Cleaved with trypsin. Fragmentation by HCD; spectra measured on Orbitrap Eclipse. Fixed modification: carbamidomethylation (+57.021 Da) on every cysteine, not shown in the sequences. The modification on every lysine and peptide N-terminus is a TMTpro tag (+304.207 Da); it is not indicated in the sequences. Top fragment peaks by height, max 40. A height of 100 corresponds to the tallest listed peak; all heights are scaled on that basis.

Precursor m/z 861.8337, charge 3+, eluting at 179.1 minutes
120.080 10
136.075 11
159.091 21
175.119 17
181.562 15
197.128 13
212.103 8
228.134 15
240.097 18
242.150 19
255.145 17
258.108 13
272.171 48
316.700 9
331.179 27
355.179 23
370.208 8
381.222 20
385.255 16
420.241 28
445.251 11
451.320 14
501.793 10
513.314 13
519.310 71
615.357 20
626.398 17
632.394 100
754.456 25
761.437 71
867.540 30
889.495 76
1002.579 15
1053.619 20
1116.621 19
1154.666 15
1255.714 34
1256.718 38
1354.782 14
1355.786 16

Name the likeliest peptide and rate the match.
DVIEQLNLVTTWLQLQIPR, probability 0.99

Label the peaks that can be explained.
159.091,Imm-W
175.119,y(1)+
228.134,int. LN
240.097,int. EQ-H2O
242.150,int. QL
255.145,y(2)-NH3+
258.108,int. EQ
272.171,y(2)+
370.208,int. QLQ
385.255,y(3)+
420.241,b(1)+
513.314,y(4)+
519.310,b(2)+
626.398,y(5)+
632.394,b(3)+
754.456,y(6)+
761.437,b(4)+
867.540,y(7)+
889.495,b(5)+
1002.579,b(6)+
1053.619,y(8)+
1116.621,b(7)+
1154.666,y(9)+
1255.714,y(10)+
1256.718,y(10)+ iso1
1354.782,y(11)+
1355.786,y(11)+ iso1